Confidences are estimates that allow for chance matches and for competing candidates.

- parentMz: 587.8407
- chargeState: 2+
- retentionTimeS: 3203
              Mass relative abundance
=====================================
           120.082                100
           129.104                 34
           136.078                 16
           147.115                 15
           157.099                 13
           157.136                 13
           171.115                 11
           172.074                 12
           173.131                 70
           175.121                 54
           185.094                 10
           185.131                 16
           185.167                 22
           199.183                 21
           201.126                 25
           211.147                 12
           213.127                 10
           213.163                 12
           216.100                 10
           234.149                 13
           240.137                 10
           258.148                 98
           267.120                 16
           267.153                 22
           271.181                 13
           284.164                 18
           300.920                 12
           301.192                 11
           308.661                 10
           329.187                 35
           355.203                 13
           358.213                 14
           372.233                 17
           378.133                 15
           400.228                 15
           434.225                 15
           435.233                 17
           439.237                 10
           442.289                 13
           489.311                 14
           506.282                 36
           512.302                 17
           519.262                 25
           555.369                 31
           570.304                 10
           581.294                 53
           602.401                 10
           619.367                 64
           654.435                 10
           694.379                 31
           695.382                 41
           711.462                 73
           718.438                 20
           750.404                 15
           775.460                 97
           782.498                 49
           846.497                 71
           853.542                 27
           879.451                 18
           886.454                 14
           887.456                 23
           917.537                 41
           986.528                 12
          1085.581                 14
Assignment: SGLAAGVLAM[+15.9949]IR
Confidence: 0.99
Formula: C50H91N15O15S
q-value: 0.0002
Order not shown by the fragments: S1-L3, A9-I11
Ion assignments: b_3+ (258.148), y_7+ (775.460), y_7-CH4SO+ (711.462), y_8+ (846.497), y_5+ (619.367), y_1+ (175.121), y_8-CH4SO+ (782.498), y_9+ (917.537), y_4+ (506.282), b_4+ (329.187), y_5-CH4SO+ (555.369), y_9-CH4SO+ (853.542), y_6+ (718.438), b_5+ (400.228), y_2-NH3+ (271.181), a_4+ (301.192), b_6-H2O+ (439.237), b_3-H2O+ (240.137), y_6-CH4SO+ (654.435)

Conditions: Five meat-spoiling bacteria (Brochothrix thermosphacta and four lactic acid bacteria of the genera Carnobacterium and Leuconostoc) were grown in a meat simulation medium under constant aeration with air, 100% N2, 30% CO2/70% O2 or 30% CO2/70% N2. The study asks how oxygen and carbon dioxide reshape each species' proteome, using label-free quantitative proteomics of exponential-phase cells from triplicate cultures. Experimental condition: material: bacterial cells; medium: meat simulation medium; time: exponential growth phase. Proteins were cut into peptides with trypsin. MS2 spectra: HCD, acquired on Q Exactive HF-X.